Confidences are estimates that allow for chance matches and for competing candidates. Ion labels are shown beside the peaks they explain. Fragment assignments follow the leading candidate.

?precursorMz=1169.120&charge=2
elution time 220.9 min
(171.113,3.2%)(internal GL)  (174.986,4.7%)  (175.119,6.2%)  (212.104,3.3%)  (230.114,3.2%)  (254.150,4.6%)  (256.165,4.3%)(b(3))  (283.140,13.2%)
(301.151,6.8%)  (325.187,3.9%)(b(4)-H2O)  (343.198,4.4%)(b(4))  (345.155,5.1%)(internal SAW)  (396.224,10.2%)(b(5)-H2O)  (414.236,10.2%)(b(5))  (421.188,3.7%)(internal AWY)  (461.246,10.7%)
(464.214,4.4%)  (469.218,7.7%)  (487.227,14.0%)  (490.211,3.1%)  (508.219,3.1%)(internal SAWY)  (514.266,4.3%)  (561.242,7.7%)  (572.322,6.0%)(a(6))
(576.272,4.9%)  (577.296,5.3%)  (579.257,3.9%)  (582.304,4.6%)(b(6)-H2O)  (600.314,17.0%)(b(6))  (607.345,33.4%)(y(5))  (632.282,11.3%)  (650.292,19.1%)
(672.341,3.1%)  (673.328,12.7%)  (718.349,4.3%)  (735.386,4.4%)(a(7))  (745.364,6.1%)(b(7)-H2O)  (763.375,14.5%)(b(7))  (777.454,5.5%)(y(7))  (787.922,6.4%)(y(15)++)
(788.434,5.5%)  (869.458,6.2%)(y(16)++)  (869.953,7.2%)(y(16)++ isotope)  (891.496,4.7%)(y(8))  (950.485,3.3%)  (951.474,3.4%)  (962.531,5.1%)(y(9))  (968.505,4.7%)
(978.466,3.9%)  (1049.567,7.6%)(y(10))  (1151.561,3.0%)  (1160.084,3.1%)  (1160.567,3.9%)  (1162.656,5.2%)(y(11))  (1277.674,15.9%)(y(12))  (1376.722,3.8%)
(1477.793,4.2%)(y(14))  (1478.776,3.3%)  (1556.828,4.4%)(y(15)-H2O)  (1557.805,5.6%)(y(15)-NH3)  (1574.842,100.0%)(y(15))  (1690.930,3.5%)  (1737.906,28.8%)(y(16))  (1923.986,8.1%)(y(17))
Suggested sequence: AAISAWYPTVDLSANGLPSYLK
Match confidence: 0.90
PTMs: none
Bonds covered: 13 of 21
Order taken from the database: A1-I3, T9-V10, G16-L17, P18-K22

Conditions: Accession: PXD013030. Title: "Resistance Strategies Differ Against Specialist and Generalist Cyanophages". Proteins extracted in 2% SDC with sonication, reduced, alkylated and digested twice with trypsin, desalted on C18 tips; label-free reverse-phase nanoLC (180 min gradient) on a Q Exactive Plus, positive mode, top-10 HCD. Experimental condition: organism: Synechococcus; treatment: cyanophage infection. Proteins were digested with trypsin. Tandem mass spectra were obtained by HCD.